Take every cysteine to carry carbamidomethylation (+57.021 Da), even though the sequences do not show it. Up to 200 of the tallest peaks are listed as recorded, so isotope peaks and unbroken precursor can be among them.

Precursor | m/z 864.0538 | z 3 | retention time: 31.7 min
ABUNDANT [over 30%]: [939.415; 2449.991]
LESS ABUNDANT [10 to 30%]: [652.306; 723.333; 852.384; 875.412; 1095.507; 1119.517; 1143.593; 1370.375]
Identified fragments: {"652.306": "y6", "723.333": "y7", "852.384": "y8", "939.415": "y9", "1095.507": "y11", "875.412": "y9-CH4SO"}
Best match: TDVSTLDSDVSSSSNGVSEADM[Oxidation]TAAK
Certainty: 0.60
Other possibilities: none
Precursor neutral mass: 2589.140 Da

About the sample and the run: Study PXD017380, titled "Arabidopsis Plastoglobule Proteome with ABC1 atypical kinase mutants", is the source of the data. Sampled organism(s): Arabidopsis thaliana. Sample conditions: strain: Col-0; time: 2.5 weeks growth; medium: soil, 16 hour photoperiod. Proteins were cut into peptides with trypsin. Mass spectrometer: Q Exactive.